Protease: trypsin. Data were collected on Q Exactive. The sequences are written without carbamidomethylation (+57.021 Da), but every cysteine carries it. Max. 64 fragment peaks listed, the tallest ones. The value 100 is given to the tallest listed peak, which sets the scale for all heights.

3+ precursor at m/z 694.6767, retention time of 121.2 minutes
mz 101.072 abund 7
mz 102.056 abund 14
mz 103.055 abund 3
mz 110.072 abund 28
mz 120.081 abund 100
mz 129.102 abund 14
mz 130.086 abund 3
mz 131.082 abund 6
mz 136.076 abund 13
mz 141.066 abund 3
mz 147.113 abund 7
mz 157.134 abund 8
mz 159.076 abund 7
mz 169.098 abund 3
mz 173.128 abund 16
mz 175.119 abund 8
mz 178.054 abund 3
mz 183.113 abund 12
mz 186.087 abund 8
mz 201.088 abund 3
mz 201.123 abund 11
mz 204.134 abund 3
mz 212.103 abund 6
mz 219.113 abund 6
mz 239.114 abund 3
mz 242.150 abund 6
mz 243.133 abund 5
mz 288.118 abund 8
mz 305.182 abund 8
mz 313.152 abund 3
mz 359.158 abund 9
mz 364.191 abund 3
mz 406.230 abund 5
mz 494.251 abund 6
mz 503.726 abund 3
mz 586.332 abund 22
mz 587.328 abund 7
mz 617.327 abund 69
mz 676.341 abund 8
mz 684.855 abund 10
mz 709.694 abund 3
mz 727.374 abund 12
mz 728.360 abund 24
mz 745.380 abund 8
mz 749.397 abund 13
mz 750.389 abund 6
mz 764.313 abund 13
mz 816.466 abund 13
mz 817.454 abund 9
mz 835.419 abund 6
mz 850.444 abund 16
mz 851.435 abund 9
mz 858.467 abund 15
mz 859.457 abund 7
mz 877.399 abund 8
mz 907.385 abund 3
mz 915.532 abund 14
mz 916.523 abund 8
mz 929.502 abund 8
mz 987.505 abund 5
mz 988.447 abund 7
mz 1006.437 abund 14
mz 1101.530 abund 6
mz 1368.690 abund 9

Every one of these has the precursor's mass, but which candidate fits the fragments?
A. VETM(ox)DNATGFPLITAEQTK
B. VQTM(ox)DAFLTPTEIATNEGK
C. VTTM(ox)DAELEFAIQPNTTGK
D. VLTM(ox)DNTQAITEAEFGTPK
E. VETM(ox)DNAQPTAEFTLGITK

Answer: C (VTTM(ox)DAELEFAIQPNTTGK). b and y ions that find a matching peak: 1 for A, 2 for B, 12 for C, 2 for D and 1 for E.

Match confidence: very strong
Annotation: 147.113 (y1); 204.134 (y2); 305.182 (y3); 406.230 (y4); 617.327 (y6); 745.380 (y7); 858.467 (y8); 929.502 (y9); 201.123 (b2); 764.313 (b7); 877.399 (b8); 1006.437 (b9); 129.102 (y1-H2O); 130.086 (y1-NH3); 727.374 (y7-H2O); 728.360 (y7-NH3); 364.191 (y7-H2O²⁺); 183.113 (b2-H2O); 173.128 (a2); 131.082 (int TG-CO); 141.066 (int TG-H2O); 159.076 (int TG); 201.088 (int AE); 212.103 (int PN); 219.113 (int FA); 242.150 (int IQ); 243.133 (int EL); 313.152 (int PNT); 101.072 (immonium Q); 102.056 (immonium E); 120.081 (immonium F)